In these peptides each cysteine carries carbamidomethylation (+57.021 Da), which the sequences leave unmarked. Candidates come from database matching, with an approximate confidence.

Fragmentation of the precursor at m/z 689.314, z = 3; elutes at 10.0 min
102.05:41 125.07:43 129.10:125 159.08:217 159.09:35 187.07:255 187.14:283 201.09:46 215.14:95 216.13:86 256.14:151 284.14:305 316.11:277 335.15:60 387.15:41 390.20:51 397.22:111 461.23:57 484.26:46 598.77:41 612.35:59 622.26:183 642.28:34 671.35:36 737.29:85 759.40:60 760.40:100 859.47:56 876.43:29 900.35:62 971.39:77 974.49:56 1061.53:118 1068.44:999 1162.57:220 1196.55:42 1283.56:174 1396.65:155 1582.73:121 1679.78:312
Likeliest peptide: DAEAPWLSKPAYDSAECR (very strong)
PTMs: only the fixed ones; Elemental formula: C89H132N24O31S; Intensity explained: 73%; Cleavages seen: 13 of 17; Precursor neutral mass: 2064.920 Da; Order not fixed by the main ion series: D1-A2, S14-E16, C17-R18
Annotation: 335.15 (y2), 622.26 (y5), 737.29 (y6), 900.35 (y7), 971.39 (y8), 1068.44 (y9), 598.77 (y10++), 1283.56 (y11), 1396.65 (y12), 1582.73 (y13), 1679.78 (y14), 187.07 (b2), 316.11 (b3), 387.15 (b4), 159.08 (a2), 201.09 (int(AE)), 216.13 (int(SK)), 256.14 (int(PW-CO)), 284.14 (int(PW)), 397.22 (int(PWL)), 612.35 (int(PWLSK)), 102.05 (E immonium), 159.09 (W immonium)

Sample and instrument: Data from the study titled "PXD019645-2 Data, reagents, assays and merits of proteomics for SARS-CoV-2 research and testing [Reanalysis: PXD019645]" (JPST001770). The study provides deep-scale proteomes of cell lines used in SARS-CoV-2 research (Calu-3, Caco-2, ACE2-transfected A549 and Vero E6) and follows proteome changes in Vero E6 cells on viral infection. It also builds spectral libraries for DIA and PRM assays of SARS-CoV-2 proteins. Digested with trypsin. The data come from Orbitrap Fusion Lumos.